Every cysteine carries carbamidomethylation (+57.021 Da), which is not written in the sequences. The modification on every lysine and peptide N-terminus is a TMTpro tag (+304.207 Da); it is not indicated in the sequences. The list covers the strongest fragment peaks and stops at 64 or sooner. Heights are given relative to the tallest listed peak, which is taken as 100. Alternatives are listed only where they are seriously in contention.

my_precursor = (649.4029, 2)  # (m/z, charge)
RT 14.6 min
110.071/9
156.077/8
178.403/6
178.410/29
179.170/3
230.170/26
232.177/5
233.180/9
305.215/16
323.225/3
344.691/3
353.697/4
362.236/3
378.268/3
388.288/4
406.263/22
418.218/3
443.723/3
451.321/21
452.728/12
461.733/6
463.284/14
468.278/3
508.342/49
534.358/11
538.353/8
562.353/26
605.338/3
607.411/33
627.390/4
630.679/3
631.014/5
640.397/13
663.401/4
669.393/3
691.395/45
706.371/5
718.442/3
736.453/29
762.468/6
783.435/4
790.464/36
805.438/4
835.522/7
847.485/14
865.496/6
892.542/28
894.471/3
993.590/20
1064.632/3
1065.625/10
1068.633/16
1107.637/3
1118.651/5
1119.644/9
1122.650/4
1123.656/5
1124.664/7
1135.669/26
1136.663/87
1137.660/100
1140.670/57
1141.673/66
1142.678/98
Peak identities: y1 (451.32), y2 (508.34), y3 (607.41), y4 (736.45), y5 (835.52), y6 (892.54), b1 (406.26), b2 (463.28), b3 (562.35), b4 (691.40), b5 (790.46), b6 (847.49), y4-H2O (718.44), a1 (378.27), a3 (534.36), a4 (663.40), a5 (762.47), prec-H2O 2+ (640.40), tag ion (305.22)
Call: TGVEVGK, 0.99
Elemental formula: C45[13C]14H102N10[15N]4O17; Share of listed intensity explained: 35%; Protein: Filamin-C (FLNC, Q14315); Species: Homo sapiens; Precursor neutral mass: 1296.791 Da; Order taken from the database: none

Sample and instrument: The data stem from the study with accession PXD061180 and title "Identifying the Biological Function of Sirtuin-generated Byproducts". Sample species: Homo sapiens. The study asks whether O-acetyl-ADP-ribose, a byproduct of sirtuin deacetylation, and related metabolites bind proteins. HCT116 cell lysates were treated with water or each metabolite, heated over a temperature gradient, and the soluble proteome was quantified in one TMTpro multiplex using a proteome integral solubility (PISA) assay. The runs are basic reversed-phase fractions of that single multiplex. Recorded for this sample: strain: HCT116; material: cell lysate; extract: soluble fraction after 48-58 °C heat gradient; multiplexed treatments: water control, O-acetyl-ADP-ribose, ADP-ribose, nicotinamide, NAD, AMP (1 mM each). Enzyme used for proteolysis: trypsin. MS/MS on Orbitrap Fusion Lumos, fragmentation by HCD.